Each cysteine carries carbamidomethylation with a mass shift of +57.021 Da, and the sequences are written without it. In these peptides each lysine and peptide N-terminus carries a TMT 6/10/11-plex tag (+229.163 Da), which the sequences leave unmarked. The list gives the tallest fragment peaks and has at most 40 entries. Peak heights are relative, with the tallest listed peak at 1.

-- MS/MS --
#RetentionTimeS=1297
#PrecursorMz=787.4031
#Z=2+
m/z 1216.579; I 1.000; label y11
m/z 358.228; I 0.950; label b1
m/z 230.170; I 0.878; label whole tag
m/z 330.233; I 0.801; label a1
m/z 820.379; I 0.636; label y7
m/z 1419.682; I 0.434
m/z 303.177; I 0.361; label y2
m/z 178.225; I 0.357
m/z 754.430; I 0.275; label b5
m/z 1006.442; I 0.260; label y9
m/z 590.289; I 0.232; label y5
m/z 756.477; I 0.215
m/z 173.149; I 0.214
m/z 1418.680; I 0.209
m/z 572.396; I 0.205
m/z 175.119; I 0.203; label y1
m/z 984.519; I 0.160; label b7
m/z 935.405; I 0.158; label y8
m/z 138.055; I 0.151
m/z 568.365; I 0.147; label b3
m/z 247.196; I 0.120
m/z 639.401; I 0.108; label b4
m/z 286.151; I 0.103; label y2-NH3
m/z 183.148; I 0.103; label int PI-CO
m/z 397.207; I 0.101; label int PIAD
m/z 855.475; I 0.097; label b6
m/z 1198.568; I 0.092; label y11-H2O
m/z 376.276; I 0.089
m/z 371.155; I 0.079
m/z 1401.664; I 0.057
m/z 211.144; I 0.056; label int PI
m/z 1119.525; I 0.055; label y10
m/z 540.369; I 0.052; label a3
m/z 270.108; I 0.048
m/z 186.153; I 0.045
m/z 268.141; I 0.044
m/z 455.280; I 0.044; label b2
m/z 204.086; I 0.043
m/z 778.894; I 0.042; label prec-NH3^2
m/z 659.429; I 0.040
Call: QPIADTEASEQR
ID confidence: 99%
Elemental formula: C62[13C]4H109N18[15N]O25
Intensity explained: 75%
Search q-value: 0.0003
From protein: Nucleoporin NUP188 (Nup188, F1LRC6)
Position in protein: 1539-1550
Taxon: Rattus norvegicus
Measured neutral mass: 1572.792 Da
Order not fixed by the main ion series: A8-E10

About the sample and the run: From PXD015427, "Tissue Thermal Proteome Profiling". The sample was obtained from Rattus norvegicus. The protein sample was treated with trypsin for digestion. The measurements used Q Exactive as the mass spectrometer and HCD for fragmentation.